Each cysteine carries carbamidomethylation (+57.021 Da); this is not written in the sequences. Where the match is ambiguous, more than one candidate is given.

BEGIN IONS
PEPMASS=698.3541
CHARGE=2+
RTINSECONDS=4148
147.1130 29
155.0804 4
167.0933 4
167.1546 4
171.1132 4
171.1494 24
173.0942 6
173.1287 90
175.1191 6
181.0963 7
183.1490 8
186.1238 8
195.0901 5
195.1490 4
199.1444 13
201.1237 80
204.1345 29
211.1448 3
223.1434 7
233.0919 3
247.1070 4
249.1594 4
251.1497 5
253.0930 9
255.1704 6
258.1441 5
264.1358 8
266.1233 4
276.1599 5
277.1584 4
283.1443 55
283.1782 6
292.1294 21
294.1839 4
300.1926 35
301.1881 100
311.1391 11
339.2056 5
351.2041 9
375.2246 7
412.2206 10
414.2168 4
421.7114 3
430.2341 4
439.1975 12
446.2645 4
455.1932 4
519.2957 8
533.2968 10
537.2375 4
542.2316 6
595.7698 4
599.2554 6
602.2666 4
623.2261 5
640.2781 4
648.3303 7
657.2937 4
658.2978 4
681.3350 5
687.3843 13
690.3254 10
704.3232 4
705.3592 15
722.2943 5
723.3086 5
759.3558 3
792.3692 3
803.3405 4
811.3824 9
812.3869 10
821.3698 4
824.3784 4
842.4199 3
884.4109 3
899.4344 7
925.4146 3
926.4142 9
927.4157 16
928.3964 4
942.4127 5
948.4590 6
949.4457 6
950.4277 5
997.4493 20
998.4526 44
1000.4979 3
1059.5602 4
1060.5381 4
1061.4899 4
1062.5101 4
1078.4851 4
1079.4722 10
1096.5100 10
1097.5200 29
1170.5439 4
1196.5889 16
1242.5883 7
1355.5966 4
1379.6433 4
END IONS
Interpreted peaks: 147.1130 = y1 | 276.1599 = y2 | 375.2246 = y3 | 446.2645 = y4 | 533.2968 = y5 | 648.3303 = y6 | 811.3824 = y7 | 926.4142 = y8 | 997.4493 = y9 | 1096.5100 = y10 | 201.1237 = b2 | 300.1926 = b3 | 258.1441 = y2-H2O | 455.1932 = y8-NH3²⁺ | 1078.4851 = y10-H2O | 1079.4722 = y10-NH3 | 173.1287 = a2 | 812.3869 = y7 iso1
Putative peptide: SIVVADYDSAVEK
Probability correct: 99%
Theoretical neutral mass: 1394.6929 Da; Precursor mass error: +0.5 ppm; Cleavages seen: 11 of 12; Neutral mass: 1394.694 Da; Stretches of unproven order: S1-I2

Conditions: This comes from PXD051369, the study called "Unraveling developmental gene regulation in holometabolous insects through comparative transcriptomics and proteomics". In terms of species, the sample is from Bombyx mori. Recorded for this sample: material: whole animal; time: egg, freshly laid (white); stage: egg. The peptides come from proteins digested with trypsin. MS instrument: Orbitrap Exploris 480 | fragmentation: HCD.